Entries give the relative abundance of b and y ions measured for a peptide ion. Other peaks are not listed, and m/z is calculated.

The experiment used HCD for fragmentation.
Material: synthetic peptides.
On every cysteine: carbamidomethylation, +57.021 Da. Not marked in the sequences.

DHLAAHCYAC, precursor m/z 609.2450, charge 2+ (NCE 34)
179.048[100][y1] 250.086[19][y2]
253.093[29][b2] 323.159[7][b6 2+]
366.177[13][b3] 403.174[25][b7 2+]
413.149[2][y3] 437.214[8][b4]
484.706[4][b8 2+] 508.251[9][b5]
520.224[4][b9 2+] 551.732[2][y9 2+]
573.180[4][y4] 645.310[10][b6]
710.238[5][y5] 781.276[3][y6]
805.341[6][b7] 852.313[8][y7]
965.397[9][y8] 968.404[3][b8]

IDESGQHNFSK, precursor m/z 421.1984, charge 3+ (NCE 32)
147.113[51][y1] 229.118[25][b2]
234.145[41][y2] 381.213[19][y3]
409.201[34][y7 2+] 452.717[88][y8 2+]
495.256[35][y4] 517.239[15][y9 2+]
574.752[100][y10 2+] 632.315[46][y5]
817.395[25][y7] 904.427[54][y8]

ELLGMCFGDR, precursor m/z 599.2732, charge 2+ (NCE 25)
175.119[5][y1] 243.134[40][b2]
290.146[2][y2] 327.637[4][y5 2+]
347.167[12][y3] 356.218[7][b3]
393.157[5][y6 2+] 413.239[4][b4]
421.668[4][y7 2+] 478.210[52][y8 2+]
494.236[16][y4] 534.752[3][y9 2+]
544.280[2][b5] 654.266[56][y5]
704.311[1][b6] 785.307[19][y6]
842.328[100][y7] 851.379[1][b7]
955.412[46][y8] 1068.496[1][y9]

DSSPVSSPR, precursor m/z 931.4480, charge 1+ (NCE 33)
175.119[6][y1] 272.172[11][y2]
359.204[7][y3] 446.236[4][y4]
642.357[8][y6] 816.421[100][y8]

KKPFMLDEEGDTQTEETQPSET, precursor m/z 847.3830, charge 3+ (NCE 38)
120.066[71][y1] 129.102[88][b2 2+]
249.108[12][y2] 257.197[37][b2]
336.140[18][y3] 433.193[100][y4]
501.318[7][b4] 632.359[17][b5]
645.805[12][b11 2+] 745.443[13][b6]
810.882[12][b14 2+] 860.470[10][b7]
875.404[16][b15 2+] 939.925[13][b16 2+]
990.449[9][b17 2+] 1290.604[11][b11]

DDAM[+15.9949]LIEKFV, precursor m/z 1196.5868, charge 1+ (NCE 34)
231.061[4][b2] 265.155[4][y2]
302.098[33][b3] 393.250[21][y3]
449.134[100][b4] 522.292[14][y4]
562.218[69][b5] 635.376[7][y5]
675.302[14][b6] 748.460[4][y6]
804.344[5][b7] 895.496[1][y7]
966.533[3][y8] 1079.508[10][b9]

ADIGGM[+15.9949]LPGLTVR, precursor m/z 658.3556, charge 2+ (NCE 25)
175.119[7][y1] 187.071[2][b2]
300.155[4][b3] 357.177[4][b4]
375.235[9][y3] 508.781[4][y10 2+]
561.234[13][b6] 565.324[34][y11 2+]
642.393[100][y6] 674.318[24][b7]
755.477[22][y7] 902.513[7][y8]
959.534[18][y9] 1016.556[38][y10]

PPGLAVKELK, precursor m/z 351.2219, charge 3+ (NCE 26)
147.113[12][y1] 195.113[2][b2]
252.134[2][b3] 259.171[3][y4 2+]
260.197[18][y2] 308.705[2][y5 2+]
332.213[1][b7 2+] 344.224[2][y6 2+]
365.218[9][b4] 389.239[8][y3]
396.734[8][b8 2+] 400.766[3][y7 2+]
429.276[9][y8 2+] 436.255[26][b5]
453.276[4][b9 2+] 477.803[100][y9 2+]
517.334[16][y4] 535.324[9][b6]
616.403[8][y5] 663.419[2][b7]
687.440[11][y6] 792.461[1][b8]
800.524[5][y7] 857.545[13][y8]

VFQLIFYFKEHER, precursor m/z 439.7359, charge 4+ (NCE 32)
175.119[65][y1] 247.144[20][b2]
304.162[15][y2] 349.683[38][y5 2+]
375.203[69][b3] 423.217[76][y6 2+]
441.220[48][y3] 488.287[22][b4]
504.749[75][y7 2+] 570.263[81][y4]
578.283[100][y8 2+] 634.825[29][y9 2+]
691.367[17][y10 2+] 698.358[87][y5]
845.426[82][y6] 1008.490[35][y7]
1155.558[25][y8]

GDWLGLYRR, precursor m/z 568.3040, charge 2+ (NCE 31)
175.119[12][y1] 331.220[1][y2]
332.698[2][y5 2+] 359.135[11][b3]
389.240[4][y6 2+] 472.219[1][b4]
482.280[100][y7 2+] 494.283[2][y3]
529.241[1][b5] 539.793[1][y8 2+]
607.367[1][y4] 642.325[1][b6]
664.389[10][y5] 777.473[3][y6]
961.489[4][b8]